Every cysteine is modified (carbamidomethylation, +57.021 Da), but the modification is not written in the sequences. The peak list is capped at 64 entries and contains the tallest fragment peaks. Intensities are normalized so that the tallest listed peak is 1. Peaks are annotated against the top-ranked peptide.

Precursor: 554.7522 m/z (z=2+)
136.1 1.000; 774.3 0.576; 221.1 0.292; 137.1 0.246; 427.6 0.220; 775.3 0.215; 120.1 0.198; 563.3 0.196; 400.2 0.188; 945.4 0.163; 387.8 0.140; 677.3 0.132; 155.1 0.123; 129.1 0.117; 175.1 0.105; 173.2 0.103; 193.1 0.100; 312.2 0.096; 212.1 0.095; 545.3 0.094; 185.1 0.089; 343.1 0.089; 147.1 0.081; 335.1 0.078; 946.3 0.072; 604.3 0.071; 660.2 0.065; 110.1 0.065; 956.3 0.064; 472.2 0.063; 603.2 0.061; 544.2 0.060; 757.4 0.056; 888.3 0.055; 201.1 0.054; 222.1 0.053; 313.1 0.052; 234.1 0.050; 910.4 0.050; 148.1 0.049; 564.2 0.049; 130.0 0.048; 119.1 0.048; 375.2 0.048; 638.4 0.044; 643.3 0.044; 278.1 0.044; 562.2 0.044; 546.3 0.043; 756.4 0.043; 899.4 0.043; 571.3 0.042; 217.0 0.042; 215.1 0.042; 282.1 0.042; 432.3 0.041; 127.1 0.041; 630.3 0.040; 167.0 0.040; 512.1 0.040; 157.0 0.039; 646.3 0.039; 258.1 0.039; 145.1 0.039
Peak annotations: 155.1: y1 +K[Label:13C(6)15N(2)]; 343.1: y3 +GM; 400.2: y4 +G; 563.3: y5 +Y; 282.1: y5++; 677.3: y6 +N; 774.3: y7 +P; 387.8: y7++; 888.3: y8 +N; 945.4: y9 +G; 221.1: b2 +YG; 335.1: b3 +N; 432.3: b4 +P; 660.2: y6-NH3; 756.4: y7-H2O; 757.4: y7-NH3; 193.1: a2; 564.2: y5 M+1; 775.3: y7 M+1; 946.3: y9 M+1
Likeliest peptide: YGNPNYGGMK[Label:13C(6)15N(2)]
Certainty: 0.99
PTMs: a heavy SILAC label on K10; Elemental formula: C42[13C]6H69N11[15N]2O15S; Calculated monoisotopic mass: 1107.4899 Da; Mass error: -0.0 ppm; Bond coverage: 8 of 9; From protein: Nuclear cap-binding protein subunit 3 (NCBP3, Q53F19)

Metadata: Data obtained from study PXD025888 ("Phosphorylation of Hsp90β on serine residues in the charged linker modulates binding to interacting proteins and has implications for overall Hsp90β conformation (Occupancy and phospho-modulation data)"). Organism of origin: Homo sapiens. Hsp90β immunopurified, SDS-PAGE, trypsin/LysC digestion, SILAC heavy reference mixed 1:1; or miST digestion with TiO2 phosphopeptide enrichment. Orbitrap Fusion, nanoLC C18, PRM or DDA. Recorded on Orbitrap Fusion. Expect fragment mass errors of up to 0.5 m/z.